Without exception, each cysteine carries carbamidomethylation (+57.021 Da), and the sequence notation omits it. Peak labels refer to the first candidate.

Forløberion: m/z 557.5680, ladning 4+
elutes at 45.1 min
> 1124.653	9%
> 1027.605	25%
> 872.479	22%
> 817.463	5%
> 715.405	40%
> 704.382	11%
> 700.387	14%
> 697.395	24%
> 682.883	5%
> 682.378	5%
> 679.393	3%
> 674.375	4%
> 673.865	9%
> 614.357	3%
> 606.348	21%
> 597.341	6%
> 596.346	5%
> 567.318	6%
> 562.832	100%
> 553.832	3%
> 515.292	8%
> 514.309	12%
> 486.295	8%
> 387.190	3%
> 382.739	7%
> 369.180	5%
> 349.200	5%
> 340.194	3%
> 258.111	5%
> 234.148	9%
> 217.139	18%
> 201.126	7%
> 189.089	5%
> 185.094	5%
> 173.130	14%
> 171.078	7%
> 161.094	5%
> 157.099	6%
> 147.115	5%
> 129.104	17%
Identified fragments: 147.115 [y1], 234.148 [y2], 567.318 [y5], 704.382 [y6], 817.463 [y7], 1027.605 [y9], 514.309 [y9^2], 1124.653 [y10], 562.832 [y10^2], 606.348 [y11^2], 700.387 [y13^2], 201.126 [b2], 614.357 [b6], 715.405 [b7], 129.104 [y1-18], 553.832 [y10-18^2], 597.341 [y11-18^2], 596.346 [b6-18], 697.395 [b7-18], 349.200 [b7-18^2], 173.130 [a2], 157.099 [int. SP-28], 161.094 [int. TS-28], 171.078 [int. TS-18], 185.094 [int. SP], 189.089 [int. TS], 387.190 [int. PTST]
Match: SLKPTSTISTSPPLIHSFVSK, probability 0.99
Modifications: none | Monoisotopic mass: 2226.2260 Da | Precursor error: +7.6 ppm | Matched intensity: 79% | Bonds covered: 12 of 20 | Protein's organism: Homo sapiens

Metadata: In terms of species, the sample is from Homo sapiens. MS2 fragmentation method: HCD.